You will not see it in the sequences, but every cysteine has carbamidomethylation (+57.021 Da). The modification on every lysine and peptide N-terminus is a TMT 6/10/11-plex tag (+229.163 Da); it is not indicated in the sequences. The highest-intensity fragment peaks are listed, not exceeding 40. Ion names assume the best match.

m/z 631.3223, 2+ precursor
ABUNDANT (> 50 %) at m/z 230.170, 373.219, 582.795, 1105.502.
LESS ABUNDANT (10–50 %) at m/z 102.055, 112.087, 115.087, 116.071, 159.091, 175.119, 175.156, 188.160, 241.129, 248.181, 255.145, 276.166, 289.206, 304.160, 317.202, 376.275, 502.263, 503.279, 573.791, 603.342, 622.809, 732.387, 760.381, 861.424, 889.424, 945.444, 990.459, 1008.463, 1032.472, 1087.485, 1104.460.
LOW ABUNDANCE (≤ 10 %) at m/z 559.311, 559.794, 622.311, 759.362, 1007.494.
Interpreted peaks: y1 +P at 116.07; y3 +TR at 373.22; y4 +E at 502.26; y6 +QE at 759.36; y7 +W at 945.44; b1 +S at 317.20; b2 +W at 503.28; b4 +QE at 760.38; b5 +E at 889.42; b6 +T at 990.46; b7++ +R at 573.79; y2-NH3 at 255.15; a1 at 289.21; a3 at 603.34; a4 at 732.39; a5 at 861.42; prec-H2O++ at 622.31; prec-NH3++ at 622.81; Imm-E at 102.06; Imm-R-NH3 at 112.09; Imm-W at 159.09; intact tag at 230.17
Top hit: SWQEETRP, very strong
Molecular formula: C52[13C]4H85N14[15N]O18
Bonds covered: 6 of 7
Protein: Fc gamma binding protein (FCGBP, A0A3Q2I7S8)
Taxon: Equus caballus
Termini: one end was not made by the enzyme
Residues whose order the peaks leave open: Q3-E4

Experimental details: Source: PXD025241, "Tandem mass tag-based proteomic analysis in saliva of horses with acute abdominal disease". Biological source: Equus caballus. Sample conditions: material: saliva; mixed conditions: acute abdominal disease and healthy horses with pooled internal standard. Proteolysis: trypsin. Spectra from Q Exactive Plus.